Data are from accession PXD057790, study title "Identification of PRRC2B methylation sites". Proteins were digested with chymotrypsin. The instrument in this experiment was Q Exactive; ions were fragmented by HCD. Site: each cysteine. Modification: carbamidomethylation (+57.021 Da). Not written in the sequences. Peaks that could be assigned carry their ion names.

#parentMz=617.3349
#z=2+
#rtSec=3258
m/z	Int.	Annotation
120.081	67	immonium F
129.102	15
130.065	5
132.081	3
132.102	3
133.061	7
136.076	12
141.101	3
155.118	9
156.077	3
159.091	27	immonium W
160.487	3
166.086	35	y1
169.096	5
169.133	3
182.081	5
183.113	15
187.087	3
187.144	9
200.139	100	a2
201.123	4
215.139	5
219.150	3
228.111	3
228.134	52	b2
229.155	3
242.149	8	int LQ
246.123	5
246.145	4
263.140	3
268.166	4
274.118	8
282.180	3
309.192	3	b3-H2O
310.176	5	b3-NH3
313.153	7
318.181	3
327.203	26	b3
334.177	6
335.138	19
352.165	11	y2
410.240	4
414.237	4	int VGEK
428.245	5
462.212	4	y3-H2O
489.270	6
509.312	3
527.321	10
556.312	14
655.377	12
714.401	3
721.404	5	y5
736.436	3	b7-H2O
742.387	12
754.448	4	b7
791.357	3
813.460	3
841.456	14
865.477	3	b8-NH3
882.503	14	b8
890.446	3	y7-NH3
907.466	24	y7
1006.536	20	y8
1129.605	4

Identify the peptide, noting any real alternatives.
NLVGEKLQWF (confidence 0.99)

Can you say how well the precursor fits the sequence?
We calculate m/z 617.3350, so the error is -0.1 ppm.

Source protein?
Translation machinery-associated protein 16 (TMA16, Q96EY4), residues 49 to 58.